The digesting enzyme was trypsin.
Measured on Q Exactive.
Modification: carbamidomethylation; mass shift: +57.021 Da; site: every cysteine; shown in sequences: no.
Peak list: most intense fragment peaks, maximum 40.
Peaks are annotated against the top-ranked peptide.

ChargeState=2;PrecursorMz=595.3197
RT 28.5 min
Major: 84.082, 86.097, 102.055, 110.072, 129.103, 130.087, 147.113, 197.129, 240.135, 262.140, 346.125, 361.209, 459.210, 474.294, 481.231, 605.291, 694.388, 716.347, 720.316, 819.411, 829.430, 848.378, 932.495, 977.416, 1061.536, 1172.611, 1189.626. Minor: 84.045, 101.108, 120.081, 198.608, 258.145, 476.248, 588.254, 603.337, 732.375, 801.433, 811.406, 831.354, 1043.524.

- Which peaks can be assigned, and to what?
  84.045	Imm-E-H2O
84.082	Imm-K-NH3
86.097	Imm-L/I
101.108	a1
102.055	Imm-E
129.103	y1-H2O
130.087	y1-NH3
147.113	y1
240.135	b2-H2O
258.145	b2
262.140	y2
346.125	int SEE
361.209	y3
459.210	int ELSE
474.294	y4
603.337	y5
716.347	b6
732.375	y6
801.433	a7
819.411	y7
829.430	b7
932.495	y8
1043.524	b9
1061.536	y9
1189.626	precursor

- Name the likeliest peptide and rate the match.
  1) KELSEEIVDK	99%
Likely co-fragmented peptide: KHDVTIIEQDEETAR, charge 3, m/z 595.30; its peaks: y4 476.248, y5 605.291, b6 694.388, y6 720.316, y7 848.378, y8 977.416